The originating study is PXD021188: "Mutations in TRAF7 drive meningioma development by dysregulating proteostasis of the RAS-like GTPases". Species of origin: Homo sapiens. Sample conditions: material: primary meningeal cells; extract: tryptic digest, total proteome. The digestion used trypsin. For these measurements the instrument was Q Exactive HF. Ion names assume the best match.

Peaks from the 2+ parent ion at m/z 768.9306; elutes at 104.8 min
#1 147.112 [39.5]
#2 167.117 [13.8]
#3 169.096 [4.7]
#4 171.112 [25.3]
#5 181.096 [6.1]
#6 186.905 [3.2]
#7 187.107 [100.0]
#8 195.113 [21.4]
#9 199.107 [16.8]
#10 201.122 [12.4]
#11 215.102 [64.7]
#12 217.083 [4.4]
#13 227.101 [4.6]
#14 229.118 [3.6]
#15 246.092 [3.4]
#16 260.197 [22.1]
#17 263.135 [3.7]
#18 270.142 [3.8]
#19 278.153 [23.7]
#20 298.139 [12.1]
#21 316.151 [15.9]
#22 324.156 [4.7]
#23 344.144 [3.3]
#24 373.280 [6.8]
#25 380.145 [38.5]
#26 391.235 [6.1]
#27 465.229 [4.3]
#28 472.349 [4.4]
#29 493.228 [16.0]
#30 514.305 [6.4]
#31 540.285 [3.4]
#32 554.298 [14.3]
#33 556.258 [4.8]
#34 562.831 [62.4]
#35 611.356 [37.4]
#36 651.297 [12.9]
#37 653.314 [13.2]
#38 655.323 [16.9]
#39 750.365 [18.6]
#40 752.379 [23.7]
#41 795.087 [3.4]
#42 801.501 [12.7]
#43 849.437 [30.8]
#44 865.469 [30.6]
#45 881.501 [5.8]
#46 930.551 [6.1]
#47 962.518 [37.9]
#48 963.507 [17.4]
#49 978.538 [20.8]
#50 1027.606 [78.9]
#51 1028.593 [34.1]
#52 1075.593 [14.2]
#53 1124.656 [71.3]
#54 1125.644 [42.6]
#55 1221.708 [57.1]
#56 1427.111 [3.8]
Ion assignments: 147.112 = y1 +K, 260.197 = y2 +I, 373.280 = y3 +L, 472.349 = y4 +V, 801.501 = y7 +TEV, 930.551 = y8 +E, 1027.606 = y9 +P, 514.305 = y9^2, 1124.656 = y10 +P, 562.831 = y10^2, 1221.708 = y11 +P, 611.356 = y11^2, 215.102 = b2 +DV, 316.151 = b3 +T, 298.139 = b3-18, 187.107 = a2, 167.117 = internal PP-28, 171.112 = internal TP-28, 181.096 = internal TP-18, 195.113 = internal PP, 199.107 = internal TP, 201.122 = internal VT, 227.101 = internal PE, 229.118 = internal EV, 324.156 = internal PPE, 556.258 = internal PETEV, 651.297 = internal PPPETE, 653.314 = internal PPETEV
First choice: DVTPPPETEVVLIK 99%
Modifications: none
Mass error: +1.3 ppm
Intensity explained: 63%
Cleavages seen: 10 of 13
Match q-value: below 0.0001
Source protein: Microtubule-associated protein 4 (MAP4, P27816)
Position in protein: 519-532
Residues the ladder does not order: D1-V2, T8-V10